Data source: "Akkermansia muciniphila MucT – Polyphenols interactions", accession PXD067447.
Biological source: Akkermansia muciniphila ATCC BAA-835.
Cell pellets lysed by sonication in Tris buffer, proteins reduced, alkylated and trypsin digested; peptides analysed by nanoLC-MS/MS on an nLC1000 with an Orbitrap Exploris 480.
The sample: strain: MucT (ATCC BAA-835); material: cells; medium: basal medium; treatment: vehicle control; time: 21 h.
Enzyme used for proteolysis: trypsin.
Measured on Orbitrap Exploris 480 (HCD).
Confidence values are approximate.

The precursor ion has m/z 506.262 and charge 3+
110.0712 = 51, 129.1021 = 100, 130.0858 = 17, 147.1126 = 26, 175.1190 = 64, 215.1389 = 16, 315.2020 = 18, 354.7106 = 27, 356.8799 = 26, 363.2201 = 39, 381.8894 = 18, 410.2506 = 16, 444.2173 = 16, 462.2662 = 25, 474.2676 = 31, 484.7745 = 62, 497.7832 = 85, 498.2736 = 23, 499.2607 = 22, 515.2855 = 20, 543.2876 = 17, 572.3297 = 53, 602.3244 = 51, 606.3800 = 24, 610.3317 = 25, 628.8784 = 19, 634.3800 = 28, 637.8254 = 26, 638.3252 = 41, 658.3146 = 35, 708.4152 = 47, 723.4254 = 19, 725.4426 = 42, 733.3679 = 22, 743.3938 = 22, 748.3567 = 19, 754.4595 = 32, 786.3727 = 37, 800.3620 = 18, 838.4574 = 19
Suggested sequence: ELQRELGNDVTSR (good)
Chemical formula: C61H105N21O24
Calculated monoisotopic mass: 1515.7641 Da
Matched intensity: 15%
Bonds covered: 4 of 12
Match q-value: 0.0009
From protein: Histone family protein DNA-binding protein (Amuc_0854, B2UQF2)
Residues: 9-21
Species: Akkermansia muciniphila
Residues the ladder does not order: E1-L2, Q3-L6, G7-D9, V10-S12
Assigned peaks: 175.1190 is y1, 215.1389 is a2, 462.2662 is y4, 637.8254 is y11(2+), 638.3252 is b5-18, 748.3567 is y7